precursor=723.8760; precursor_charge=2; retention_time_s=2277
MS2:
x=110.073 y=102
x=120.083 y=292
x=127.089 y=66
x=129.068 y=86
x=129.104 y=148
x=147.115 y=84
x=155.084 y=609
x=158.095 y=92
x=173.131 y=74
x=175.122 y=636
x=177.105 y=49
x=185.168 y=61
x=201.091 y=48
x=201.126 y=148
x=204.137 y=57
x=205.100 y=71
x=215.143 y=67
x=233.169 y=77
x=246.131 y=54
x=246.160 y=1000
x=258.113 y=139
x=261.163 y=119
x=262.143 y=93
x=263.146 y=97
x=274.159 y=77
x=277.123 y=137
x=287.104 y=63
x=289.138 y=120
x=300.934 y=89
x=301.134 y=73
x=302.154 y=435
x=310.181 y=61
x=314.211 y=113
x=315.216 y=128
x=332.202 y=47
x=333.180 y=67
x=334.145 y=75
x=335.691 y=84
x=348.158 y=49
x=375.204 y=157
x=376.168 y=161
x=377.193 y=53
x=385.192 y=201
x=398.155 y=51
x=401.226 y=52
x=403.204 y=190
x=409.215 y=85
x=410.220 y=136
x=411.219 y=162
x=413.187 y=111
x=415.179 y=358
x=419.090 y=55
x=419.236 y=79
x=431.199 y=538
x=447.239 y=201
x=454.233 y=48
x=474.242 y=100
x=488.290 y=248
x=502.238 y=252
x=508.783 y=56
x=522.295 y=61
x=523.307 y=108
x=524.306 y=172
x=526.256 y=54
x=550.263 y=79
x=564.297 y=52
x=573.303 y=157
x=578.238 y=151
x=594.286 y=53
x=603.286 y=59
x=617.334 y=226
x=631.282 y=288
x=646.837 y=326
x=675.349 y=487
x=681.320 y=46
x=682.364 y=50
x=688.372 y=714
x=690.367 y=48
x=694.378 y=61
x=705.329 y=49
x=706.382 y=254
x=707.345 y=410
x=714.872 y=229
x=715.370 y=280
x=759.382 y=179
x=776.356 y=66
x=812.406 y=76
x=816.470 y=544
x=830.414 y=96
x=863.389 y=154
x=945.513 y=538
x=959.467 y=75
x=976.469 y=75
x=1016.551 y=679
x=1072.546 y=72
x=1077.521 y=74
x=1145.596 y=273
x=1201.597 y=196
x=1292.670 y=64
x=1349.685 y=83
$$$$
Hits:
- PGFEAEKAELEAR, 0.99
Elemental formula: C63H99N17O22; Monoisotopic mass: 1445.7151 Da; Precursor mass error: +15.5 ppm; Cleavages seen: 12 of 12; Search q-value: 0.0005; Protein match: Glucose-6-phosphate isomerase (pgi, A0A1D2LA04); Protein positions: 435-447
Peak identities: 246.16 y2 | 688.37 y6 | 1016.55 y9 | 175.12 y1 | 155.08 b2 | 816.47 y7 | 431.20 b4 | 945.51 y8 | 675.35 y12++ | 302.15 b3 | 646.84 y11++ | 120.08 imm. F | 631.28 b6 | 715.37 prec-H2O++ isotope | 1145.60 y10 | 502.24 b5 | 488.29 y4 | 714.87 prec-H2O++ | 617.33 y5 | 1201.60 b11 | 403.20 a4 | 759.38 b7 | 573.30 y10++ | 375.20 y3 | 277.12 internal FE | 413.19 b4-H2O | 474.24 a5 | 830.41 b8 | 158.10 y1-NH3 | 1349.69 y12 | 274.16 a3 | 812.41 b8-H2O | 334.15 internal GFE | 959.47 b9 | 1072.55 b10 | 205.10 internal GF | 127.09 a2 | 1292.67 y11 | 603.29 a6 | 508.78 y9++ | 564.30 y10-H2O++ | 177.11 internal GF-CO | 348.16 internal FEA | 201.09 internal EA

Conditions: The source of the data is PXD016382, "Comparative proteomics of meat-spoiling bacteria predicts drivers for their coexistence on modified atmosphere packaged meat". The sample: material: bacterial cells; medium: meat simulation medium; time: exponential growth phase. The digesting enzyme was trypsin. Instrument: Q Exactive HF-X, HCD.